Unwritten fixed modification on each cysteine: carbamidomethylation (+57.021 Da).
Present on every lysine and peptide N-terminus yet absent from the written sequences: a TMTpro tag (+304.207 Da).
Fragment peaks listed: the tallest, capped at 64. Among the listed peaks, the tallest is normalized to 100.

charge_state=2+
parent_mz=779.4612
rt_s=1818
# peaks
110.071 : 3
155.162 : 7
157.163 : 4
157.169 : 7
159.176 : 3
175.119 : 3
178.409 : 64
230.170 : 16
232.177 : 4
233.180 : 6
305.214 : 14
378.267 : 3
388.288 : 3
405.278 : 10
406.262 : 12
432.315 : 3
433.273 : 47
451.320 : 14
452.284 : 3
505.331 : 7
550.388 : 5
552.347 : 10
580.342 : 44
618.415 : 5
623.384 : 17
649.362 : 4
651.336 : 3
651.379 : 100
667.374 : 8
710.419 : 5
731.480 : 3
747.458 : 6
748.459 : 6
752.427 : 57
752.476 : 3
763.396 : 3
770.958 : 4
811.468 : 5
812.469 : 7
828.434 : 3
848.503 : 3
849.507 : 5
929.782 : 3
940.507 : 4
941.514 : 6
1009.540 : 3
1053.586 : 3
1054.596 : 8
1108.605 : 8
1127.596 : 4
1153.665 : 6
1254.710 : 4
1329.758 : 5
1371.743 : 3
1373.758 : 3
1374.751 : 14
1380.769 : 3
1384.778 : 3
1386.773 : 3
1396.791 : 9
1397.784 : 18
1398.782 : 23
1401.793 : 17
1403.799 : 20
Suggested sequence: TVLETCVK [very likely]
Modifications: only the fixed ones
Formula: C56[13C]14H122N12[15N]4O20S
Calculated monoisotopic mass: 1556.9093 Da
Bond coverage: 7 of 7
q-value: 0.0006
Precursor neutral mass: 1556.908 Da
Order taken from the database: none
What each peak is: 451.320 [y1], 550.388 [y2], 710.419 [y3], 811.468 [y4], 940.507 [y5], 1053.586 [y6], 406.262 [b1], 505.331 [b2], 618.415 [b3], 747.458 [b4], 848.503 [b5], 378.267 [a1], 305.214 [cleaved tag]

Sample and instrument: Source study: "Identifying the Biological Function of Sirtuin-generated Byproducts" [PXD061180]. The sample derives from Homo sapiens. Conditions of this sample: strain: HCT116; material: cell lysate; extract: soluble fraction after 48-58 °C heat gradient; multiplexed treatments: water control, O-acetyl-ADP-ribose, ADP-ribose, nicotinamide, NAD, AMP (1 mM each). Enzymatic digestion was performed using trypsin. Setup: Orbitrap Fusion Lumos, HCD.